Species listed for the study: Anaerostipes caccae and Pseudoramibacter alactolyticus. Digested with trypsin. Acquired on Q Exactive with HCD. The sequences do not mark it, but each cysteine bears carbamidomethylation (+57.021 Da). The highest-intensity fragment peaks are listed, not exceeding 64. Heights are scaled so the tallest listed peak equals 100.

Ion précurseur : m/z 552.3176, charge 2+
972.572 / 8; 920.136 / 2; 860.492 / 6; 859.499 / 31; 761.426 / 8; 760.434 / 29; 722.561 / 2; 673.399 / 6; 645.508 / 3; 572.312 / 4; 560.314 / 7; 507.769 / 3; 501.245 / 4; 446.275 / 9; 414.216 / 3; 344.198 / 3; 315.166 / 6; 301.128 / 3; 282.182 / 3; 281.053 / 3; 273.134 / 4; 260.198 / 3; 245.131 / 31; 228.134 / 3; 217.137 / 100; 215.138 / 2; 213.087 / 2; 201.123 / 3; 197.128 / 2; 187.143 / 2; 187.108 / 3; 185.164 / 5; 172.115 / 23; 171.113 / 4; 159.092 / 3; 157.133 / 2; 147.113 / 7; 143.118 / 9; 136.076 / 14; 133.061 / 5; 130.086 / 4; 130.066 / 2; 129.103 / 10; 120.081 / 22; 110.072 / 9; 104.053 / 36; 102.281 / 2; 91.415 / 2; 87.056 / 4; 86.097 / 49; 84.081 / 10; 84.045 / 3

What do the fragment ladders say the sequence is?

With a charge of 2+, the precursor at m/z 552.3176 amounts to 1102.621 Da as a neutral molecule.

Stepping through the y ions from the C-terminus, beginning from water plus a proton (19.018):
y1 147.113: +128.095 = K
y2 260.198: +113.085 = L/I
y3 446.275: +186.077 = W
y4 560.314: +114.039 = N
y5 673.399: +113.085 = L/I
y6 760.434: +87.035 = S
y7 859.499: +99.065 = V
y8 972.572: +113.073 = L/I
The whole peptide (MH+) lies 131.06 above the last y ion, matching M

From a start of one proton (1.007), the b ions read from the N-terminal end:
b2 245.131: +244.124 = maybe F + P, or L/I + M; order not shown
b3 344.198: +99.067 = V

The matched peptide is MLVSLNWLK, calculated mass 1102.621 Da. Telling L from I takes more than these masses.

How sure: secure
Annotated peaks:
147.113 → y(1)
260.198 → y(2)
446.275 → y(3)
560.314 → y(4)
673.399 → y(5)
760.434 → y(6)
859.499 → y(7)
972.572 → y(8)
245.131 → b(2)
344.198 → b(3)
129.103 → y(1)-18
130.086 → y(1)-17
217.137 → a(2)
187.108 → int(VS)
201.123 → int(SL)
228.134 → int(LN)
273.134 → int(NW-28)
301.128 → int(NW)
315.166 → int(SLN)
501.245 → int(SLNW)
84.081 → imm K-17
86.097 → imm L/I
87.056 → imm N
104.053 → imm M
159.092 → imm W